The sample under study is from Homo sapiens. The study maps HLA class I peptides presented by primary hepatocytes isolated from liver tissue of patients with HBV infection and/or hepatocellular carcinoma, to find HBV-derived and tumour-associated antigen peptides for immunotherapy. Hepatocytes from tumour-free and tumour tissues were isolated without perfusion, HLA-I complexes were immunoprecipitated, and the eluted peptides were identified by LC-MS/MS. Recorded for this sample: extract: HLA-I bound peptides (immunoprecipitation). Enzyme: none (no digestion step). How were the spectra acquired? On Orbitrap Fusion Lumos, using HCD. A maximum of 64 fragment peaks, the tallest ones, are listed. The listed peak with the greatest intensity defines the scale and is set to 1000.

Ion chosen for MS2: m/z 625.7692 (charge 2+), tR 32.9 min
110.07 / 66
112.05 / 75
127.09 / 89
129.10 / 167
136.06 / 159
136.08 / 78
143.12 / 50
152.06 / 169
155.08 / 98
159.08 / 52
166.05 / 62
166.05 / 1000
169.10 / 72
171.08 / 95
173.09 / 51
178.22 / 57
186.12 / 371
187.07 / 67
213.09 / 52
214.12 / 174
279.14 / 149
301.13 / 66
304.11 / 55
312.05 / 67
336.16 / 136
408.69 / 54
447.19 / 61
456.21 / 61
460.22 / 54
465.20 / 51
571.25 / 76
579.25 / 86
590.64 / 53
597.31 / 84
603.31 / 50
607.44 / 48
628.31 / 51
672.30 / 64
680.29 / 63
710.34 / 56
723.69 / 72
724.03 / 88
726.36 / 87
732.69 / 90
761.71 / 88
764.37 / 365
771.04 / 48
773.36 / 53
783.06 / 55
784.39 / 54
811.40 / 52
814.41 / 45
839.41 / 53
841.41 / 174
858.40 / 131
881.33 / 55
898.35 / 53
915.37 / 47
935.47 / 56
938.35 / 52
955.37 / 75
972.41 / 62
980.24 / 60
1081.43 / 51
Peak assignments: y1 +M[Oxidation] = 166.05, y2 +I = 279.14, y3 +G = 336.16, y4 +E = 465.20, y5 +N = 579.25, y6 +T = 680.29, b2 +NV = 214.12, b5 +NDQ = 571.25, b6 +T = 672.30, b8 +NE = 915.37, b9 +G = 972.41, y4-H2O = 447.19, b8-NH3 = 898.35, b9-NH3 = 955.37, a2 = 186.12
Call: NVNDQTNEGIM[Oxidation] - 99%
Mass error: -0.5 ppm; Protein's organism: Homo sapiens; Stretches of unproven order: N1-V2, N3-Q5